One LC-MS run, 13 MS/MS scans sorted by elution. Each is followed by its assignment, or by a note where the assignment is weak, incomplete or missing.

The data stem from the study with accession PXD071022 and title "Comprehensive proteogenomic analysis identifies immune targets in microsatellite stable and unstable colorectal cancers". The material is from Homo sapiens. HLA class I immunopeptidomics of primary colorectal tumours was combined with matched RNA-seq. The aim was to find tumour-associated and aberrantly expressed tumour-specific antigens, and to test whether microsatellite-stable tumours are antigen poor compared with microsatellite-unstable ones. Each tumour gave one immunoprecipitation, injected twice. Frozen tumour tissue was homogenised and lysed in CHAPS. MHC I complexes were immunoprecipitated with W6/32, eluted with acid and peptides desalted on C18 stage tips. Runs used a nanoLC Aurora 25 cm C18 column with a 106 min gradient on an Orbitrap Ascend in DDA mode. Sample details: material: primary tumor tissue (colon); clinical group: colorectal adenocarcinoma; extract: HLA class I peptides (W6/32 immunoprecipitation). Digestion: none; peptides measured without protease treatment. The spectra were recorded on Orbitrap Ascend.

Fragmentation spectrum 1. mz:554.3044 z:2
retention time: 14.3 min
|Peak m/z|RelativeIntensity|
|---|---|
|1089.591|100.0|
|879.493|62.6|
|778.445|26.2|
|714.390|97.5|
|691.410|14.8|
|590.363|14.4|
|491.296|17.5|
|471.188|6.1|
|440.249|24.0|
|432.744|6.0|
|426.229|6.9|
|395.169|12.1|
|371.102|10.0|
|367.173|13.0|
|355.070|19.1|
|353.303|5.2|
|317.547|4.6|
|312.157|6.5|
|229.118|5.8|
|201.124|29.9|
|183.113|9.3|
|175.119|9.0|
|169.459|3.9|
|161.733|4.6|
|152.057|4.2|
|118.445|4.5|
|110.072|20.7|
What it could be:
- EVTSTVTKSR, 99%
Ions assigned: 175.119 = y1, 201.124 = a2, 229.118 = b2, 312.157 = b3-H2O, 440.249 = y8 2+, 491.296 = y4, 590.363 = y5, 691.410 = y6, 778.445 = y7, 879.493 = y8

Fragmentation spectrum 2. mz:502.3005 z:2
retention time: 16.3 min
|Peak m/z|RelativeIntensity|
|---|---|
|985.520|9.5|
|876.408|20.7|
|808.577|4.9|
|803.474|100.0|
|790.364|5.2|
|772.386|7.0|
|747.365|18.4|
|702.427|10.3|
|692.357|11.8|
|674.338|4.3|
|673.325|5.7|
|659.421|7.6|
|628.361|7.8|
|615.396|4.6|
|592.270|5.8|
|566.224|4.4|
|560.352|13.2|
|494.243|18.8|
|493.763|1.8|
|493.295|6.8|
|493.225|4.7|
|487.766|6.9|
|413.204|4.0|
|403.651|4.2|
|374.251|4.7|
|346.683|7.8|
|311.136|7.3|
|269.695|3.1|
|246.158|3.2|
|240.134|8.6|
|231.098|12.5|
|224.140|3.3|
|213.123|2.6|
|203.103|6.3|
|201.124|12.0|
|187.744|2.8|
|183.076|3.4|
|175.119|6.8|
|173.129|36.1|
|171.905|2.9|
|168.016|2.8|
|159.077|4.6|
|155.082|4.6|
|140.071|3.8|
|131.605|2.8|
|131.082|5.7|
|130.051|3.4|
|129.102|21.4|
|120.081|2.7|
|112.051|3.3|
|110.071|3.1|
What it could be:
- TVTSIQKAR, 99%
Ions assigned: 173.129 = a2, 175.119 = y1, 201.124 = b2, 246.158 = y2, 374.251 = y3, 493.295 = precursor-H2O 2+, 615.396 = y5, 702.427 = y6, 803.474 = y7

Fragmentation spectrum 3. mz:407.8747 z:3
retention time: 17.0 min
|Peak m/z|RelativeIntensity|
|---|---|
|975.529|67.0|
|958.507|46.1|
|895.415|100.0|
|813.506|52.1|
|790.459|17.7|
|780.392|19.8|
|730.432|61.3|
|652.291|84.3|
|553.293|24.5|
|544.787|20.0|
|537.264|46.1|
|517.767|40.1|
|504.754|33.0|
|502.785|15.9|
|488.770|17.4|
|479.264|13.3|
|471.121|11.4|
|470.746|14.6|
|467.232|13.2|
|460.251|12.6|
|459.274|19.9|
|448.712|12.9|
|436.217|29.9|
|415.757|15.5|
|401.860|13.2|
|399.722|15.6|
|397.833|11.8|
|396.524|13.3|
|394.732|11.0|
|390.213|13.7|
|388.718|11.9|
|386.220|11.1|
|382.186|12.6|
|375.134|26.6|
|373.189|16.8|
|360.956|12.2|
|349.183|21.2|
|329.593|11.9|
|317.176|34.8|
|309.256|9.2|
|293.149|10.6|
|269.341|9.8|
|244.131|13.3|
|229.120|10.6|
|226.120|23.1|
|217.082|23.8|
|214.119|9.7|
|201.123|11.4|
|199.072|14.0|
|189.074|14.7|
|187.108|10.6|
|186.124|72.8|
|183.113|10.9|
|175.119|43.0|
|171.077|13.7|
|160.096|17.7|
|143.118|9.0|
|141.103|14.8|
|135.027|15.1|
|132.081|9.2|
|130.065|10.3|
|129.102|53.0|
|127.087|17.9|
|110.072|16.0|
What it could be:
- NVIDKDTSSSR, 99%
Ions assigned: 175.119 = y1, 186.124 = a2, 214.119 = b2, 349.183 = y3, 382.186 = y7-NH3 2+, 436.217 = y4, 504.754 = y9 2+, 537.264 = y5, 553.293 = b5-NH3, 652.291 = y6, 780.392 = y7, 895.415 = y8

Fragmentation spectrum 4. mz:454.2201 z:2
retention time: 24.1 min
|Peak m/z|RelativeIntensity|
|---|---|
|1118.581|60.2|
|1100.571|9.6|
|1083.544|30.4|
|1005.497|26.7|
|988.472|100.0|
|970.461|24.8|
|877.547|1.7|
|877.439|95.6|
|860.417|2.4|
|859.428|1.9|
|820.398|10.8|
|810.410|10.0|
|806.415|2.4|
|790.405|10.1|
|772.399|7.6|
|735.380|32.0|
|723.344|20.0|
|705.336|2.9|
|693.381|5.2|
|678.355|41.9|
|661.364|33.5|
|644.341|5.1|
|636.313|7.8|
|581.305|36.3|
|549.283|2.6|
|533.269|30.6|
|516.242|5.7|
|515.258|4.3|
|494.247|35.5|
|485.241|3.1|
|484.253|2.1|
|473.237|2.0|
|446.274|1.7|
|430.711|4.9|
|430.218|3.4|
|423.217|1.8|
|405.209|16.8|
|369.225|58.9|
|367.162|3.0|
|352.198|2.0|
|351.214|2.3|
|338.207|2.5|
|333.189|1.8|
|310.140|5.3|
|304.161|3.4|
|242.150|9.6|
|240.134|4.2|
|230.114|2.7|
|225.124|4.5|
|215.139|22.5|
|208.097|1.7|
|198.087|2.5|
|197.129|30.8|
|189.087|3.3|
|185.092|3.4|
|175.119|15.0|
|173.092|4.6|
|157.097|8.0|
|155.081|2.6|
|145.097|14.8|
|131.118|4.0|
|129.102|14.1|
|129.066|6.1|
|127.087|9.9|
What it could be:
- SPSSCIASR, 90%
Ions assigned: 157.097 = a2, 175.119 = y1, 185.092 = b2, 333.189 = y3, 446.274 = y4, 549.283 = y5, 636.313 = y6, 705.336 = y7-H2O, 723.344 = y7, 820.398 = y8
Looks chimeric with: TAGPPDPPR, charge 2, m/z 454.24; its peaks: 173.092 = b2, 230.114 = b3, 369.225 = y3, 484.253 = y4, 581.305 = y5, 678.355 = y6, 735.380 = y7, 806.415 = y8

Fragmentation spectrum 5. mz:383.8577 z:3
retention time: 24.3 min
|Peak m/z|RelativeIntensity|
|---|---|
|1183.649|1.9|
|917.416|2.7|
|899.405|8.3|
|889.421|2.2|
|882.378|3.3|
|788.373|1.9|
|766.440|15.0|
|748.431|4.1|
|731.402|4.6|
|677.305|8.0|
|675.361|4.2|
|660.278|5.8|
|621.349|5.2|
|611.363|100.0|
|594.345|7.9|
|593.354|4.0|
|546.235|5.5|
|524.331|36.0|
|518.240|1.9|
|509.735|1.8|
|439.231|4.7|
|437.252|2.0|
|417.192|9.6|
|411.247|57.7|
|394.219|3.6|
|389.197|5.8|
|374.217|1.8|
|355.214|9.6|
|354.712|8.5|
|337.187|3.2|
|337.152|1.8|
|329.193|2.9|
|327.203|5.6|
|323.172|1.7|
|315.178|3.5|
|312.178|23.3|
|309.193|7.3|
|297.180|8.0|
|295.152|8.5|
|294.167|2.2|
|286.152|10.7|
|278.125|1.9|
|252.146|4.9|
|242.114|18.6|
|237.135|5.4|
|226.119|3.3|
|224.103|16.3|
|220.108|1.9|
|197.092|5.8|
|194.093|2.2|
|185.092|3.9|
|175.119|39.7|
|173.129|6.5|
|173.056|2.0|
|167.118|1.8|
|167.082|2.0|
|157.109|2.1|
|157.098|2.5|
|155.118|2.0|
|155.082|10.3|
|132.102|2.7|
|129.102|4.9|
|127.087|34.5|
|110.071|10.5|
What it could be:
- REMENKETL, 90%
Ions assigned: 132.102 = y1, 237.135 = y4-NH3 2+, 286.152 = b2, 389.197 = a3, 417.192 = b3, 509.735 = b8 2+, 518.240 = a4, 546.235 = b4, 660.278 = b5, 788.373 = b6, 889.421 = a7, 899.405 = b7-H2O, 917.416 = b7
Looks chimeric with: PGSSLPSLHVR, charge 3, m/z 383.89; its peaks: 155.082 = b2, 175.119 = y1, 242.114 = b3, 411.247 = y3, 524.331 = y4, 611.363 = y5

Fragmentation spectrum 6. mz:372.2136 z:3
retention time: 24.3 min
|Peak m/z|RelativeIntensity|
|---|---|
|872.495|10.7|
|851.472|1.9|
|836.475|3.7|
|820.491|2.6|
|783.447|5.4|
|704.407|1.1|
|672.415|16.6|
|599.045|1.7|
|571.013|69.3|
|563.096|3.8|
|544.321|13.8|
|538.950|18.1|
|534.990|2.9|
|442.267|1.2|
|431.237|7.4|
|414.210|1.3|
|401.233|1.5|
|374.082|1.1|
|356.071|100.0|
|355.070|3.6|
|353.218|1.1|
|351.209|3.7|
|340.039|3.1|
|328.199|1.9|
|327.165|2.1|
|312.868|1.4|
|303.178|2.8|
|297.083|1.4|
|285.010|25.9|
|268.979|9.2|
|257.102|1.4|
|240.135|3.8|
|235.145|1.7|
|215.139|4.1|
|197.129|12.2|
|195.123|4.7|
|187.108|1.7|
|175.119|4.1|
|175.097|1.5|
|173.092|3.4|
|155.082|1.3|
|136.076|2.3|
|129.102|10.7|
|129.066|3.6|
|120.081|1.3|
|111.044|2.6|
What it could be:
- EIAEKIQQR, 99%
Ions assigned: 175.119 = y1, 215.139 = a2, 303.178 = y2, 328.199 = y5-NH3 2+, 401.233 = y6 2+, 414.210 = y3-NH3, 431.237 = y3, 544.321 = y4, 672.415 = y5, 783.447 = y6-H2O, 872.495 = y7

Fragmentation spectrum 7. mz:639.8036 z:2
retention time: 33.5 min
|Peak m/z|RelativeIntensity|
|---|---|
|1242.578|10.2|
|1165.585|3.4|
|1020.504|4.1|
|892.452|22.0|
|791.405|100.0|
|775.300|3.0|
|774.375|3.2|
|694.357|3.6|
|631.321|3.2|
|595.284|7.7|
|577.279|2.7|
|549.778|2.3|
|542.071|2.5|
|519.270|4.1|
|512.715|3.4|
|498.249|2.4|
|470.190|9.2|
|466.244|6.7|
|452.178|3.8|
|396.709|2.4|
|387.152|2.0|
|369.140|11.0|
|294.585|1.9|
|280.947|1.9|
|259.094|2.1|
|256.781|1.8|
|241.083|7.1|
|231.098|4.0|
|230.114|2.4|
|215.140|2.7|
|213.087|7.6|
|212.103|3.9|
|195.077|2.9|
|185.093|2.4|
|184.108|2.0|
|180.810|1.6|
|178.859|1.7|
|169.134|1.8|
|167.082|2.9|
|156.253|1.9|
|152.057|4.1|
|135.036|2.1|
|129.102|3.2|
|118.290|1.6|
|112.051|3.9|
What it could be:
- EEQTPVERQY, 99%
Ions assigned: 212.103 = internal QT-H2O, 230.114 = internal QT, 231.098 = a2, 241.083 = b2-H2O, 259.094 = b2, 369.140 = b3-H2O, 387.152 = b3, 466.244 = y3, 470.190 = b4-H2O, 577.279 = y4-H2O, 595.284 = y4, 694.357 = y5, 774.375 = y6-NH3, 791.405 = y6, 892.452 = y7, 1020.504 = y8

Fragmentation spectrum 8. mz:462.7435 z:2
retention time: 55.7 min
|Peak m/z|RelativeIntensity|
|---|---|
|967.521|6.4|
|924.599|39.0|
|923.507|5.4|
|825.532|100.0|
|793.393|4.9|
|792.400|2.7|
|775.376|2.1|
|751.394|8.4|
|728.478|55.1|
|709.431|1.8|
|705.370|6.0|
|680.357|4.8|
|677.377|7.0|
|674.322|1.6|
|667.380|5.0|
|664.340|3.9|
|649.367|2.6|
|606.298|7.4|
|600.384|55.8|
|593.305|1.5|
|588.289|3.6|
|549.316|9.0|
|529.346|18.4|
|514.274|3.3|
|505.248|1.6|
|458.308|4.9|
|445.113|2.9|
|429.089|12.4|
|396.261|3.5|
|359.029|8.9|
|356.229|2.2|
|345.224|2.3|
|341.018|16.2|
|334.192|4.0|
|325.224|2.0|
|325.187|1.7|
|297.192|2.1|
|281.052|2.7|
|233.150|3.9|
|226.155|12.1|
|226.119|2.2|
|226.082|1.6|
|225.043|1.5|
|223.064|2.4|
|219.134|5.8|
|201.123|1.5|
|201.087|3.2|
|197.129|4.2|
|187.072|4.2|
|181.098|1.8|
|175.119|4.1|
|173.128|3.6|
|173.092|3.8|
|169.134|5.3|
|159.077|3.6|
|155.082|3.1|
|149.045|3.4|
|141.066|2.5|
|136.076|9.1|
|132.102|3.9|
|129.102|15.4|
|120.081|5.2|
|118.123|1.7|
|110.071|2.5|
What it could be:
- GEAPSLHTL, 90%
Ions assigned: 110.071 = H immonium, 132.102 = y1, 159.077 = a2, 187.072 = b2, 233.150 = y2, 325.187 = y6-H2O 2+, 334.192 = y6 2+, 649.367 = y6-H2O, 667.380 = y6, 674.322 = b7-H2O, 775.376 = b8-H2O, 793.393 = b8

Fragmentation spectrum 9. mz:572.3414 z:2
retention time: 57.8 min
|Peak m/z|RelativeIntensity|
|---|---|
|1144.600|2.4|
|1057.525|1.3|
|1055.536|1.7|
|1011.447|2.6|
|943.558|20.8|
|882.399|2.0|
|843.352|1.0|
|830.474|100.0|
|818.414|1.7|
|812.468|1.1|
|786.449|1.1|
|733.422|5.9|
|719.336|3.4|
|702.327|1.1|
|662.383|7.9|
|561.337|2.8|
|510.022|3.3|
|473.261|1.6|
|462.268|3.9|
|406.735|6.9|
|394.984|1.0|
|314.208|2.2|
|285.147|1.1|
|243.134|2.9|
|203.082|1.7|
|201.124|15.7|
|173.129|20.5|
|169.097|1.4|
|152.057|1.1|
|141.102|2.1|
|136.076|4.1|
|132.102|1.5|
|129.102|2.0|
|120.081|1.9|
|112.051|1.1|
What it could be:
- TVIPATVVTSR, 99%
Ions assigned: 141.102 = internal PA-CO, 169.097 = internal PA, 173.129 = a2, 201.124 = b2, 314.208 = b3, 406.735 = y8-H2O 2+, 462.268 = y4, 561.337 = y5, 662.383 = y6, 733.422 = y7, 812.468 = y8-H2O, 830.474 = y8, 943.558 = y9

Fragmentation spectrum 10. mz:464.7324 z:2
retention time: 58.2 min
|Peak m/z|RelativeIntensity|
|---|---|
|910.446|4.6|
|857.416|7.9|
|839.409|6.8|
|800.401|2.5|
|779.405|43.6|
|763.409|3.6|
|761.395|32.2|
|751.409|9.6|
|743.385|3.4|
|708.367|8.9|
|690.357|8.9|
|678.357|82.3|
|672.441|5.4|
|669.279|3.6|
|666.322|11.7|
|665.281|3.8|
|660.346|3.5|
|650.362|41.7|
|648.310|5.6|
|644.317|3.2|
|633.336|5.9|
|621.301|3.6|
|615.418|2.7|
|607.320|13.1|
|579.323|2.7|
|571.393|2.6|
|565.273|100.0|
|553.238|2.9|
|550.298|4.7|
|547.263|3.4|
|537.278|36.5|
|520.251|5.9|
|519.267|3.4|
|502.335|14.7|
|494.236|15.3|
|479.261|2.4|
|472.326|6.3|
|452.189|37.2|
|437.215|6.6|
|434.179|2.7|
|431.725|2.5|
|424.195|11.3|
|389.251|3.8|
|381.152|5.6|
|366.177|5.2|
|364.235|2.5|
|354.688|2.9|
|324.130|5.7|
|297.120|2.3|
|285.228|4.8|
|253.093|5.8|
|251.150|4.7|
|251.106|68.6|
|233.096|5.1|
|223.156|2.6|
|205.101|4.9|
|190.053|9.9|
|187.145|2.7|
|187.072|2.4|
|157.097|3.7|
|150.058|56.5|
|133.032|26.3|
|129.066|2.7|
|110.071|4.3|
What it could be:
- AGADHIITM, 98%
Ions assigned: 110.071 = H immonium, 129.066 = b2, 150.058 = y1, 187.072 = internal AD, 223.156 = internal HI-CO, 233.096 = y2-H2O, 251.106 = y2, 251.150 = internal HI, 253.093 = internal DH, 297.120 = b4-H2O, 324.130 = internal ADH, 364.235 = internal HII, 366.177 = internal DHI, 381.152 = internal GADH, 424.195 = a5, 434.179 = b5-H2O, 437.215 = internal ADHI, 452.189 = b5, 479.261 = internal DHII, 537.278 = a6, 547.263 = b6-H2O, 565.273 = b6, 650.362 = a7, 660.346 = b7-H2O, 678.357 = b7, 751.409 = a8, 761.395 = b8-H2O, 779.405 = b8, 800.401 = y7, 839.409 = y8-H2O, 857.416 = y8

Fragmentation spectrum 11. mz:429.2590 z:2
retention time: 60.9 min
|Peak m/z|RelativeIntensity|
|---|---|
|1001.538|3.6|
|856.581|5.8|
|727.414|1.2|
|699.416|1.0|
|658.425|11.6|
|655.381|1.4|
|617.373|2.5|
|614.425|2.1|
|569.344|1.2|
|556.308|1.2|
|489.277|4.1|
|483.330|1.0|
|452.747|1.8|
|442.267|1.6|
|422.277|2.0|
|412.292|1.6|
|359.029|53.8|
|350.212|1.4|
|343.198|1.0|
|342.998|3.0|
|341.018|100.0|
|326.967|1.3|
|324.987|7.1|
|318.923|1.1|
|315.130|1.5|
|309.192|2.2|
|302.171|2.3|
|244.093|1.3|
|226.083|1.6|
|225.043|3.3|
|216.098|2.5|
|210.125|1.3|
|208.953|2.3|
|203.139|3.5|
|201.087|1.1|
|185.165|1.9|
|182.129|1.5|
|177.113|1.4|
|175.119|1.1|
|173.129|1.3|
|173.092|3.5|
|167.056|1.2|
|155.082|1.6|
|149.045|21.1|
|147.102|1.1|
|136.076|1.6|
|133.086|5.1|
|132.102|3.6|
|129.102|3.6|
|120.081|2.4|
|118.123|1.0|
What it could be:
- NEAKLVAL, 70%
- NEALVKAL, 20%
Another sequence also explains some of the peaks.
Ions assigned, taking the likeliest candidate: 132.102 = y1, 203.139 = y2, 216.098 = a2, 226.083 = b2-H2O, 244.093 = b2, 315.130 = b3, 556.308 = b5, 614.425 = y6, 655.381 = b6

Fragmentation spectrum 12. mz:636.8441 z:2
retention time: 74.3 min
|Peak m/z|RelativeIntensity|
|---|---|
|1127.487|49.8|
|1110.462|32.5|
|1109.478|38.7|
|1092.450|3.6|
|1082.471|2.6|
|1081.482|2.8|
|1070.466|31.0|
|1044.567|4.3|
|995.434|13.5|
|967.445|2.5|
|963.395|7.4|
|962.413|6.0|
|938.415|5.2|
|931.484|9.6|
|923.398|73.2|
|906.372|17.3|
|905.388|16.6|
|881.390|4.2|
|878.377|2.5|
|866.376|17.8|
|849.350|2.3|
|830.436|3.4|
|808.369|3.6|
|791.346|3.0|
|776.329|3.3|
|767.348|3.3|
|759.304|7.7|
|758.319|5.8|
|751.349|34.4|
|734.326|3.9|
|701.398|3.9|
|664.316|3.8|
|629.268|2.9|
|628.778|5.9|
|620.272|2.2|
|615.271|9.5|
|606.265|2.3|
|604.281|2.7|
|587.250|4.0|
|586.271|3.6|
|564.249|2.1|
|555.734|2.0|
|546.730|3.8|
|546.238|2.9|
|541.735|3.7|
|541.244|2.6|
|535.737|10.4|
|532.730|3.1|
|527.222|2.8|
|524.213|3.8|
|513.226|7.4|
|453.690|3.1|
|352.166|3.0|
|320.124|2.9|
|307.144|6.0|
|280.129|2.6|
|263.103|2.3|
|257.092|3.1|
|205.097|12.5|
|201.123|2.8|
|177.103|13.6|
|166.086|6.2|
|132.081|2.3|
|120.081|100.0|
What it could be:
- EVITEEAAAALR, 85%
- EVITEVIPMLE, 5%
Another sequence also explains some of the peaks.
Ions assigned, taking the likeliest candidate: 201.123 = a2, 701.398 = y7, 830.436 = y8, 931.484 = y9, 1044.567 = y10

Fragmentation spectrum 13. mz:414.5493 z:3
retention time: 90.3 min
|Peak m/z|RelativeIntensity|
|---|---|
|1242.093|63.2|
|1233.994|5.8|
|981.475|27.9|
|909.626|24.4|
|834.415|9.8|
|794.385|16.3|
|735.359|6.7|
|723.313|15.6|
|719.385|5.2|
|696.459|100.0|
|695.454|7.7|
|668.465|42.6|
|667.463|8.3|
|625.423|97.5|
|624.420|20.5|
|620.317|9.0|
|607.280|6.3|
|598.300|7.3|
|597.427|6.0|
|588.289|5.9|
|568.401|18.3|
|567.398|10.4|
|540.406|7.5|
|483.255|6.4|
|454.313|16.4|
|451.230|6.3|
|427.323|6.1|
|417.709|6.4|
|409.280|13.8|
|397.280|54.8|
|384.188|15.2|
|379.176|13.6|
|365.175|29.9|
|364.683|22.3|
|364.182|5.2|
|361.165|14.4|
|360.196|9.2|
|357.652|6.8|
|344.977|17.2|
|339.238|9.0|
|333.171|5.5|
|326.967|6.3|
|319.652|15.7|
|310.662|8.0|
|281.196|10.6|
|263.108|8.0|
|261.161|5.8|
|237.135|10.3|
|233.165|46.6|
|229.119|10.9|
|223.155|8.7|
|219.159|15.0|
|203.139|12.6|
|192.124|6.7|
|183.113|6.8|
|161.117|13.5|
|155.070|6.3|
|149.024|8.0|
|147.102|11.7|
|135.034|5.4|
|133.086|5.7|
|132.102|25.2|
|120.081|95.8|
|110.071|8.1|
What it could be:
- FIFDVHVHEV, 99%
Ions assigned: 110.071 = H immonium, 120.081 = F immonium, 229.119 = y2-H2O, 233.165 = a2, 261.161 = b2, 310.662 = y5 2+, 360.196 = y6 2+, 384.188 = y3, 417.709 = y7 2+, 451.230 = internal DVHV, 483.255 = y4, 620.317 = y5, 719.385 = y6, 834.415 = y7, 981.475 = y8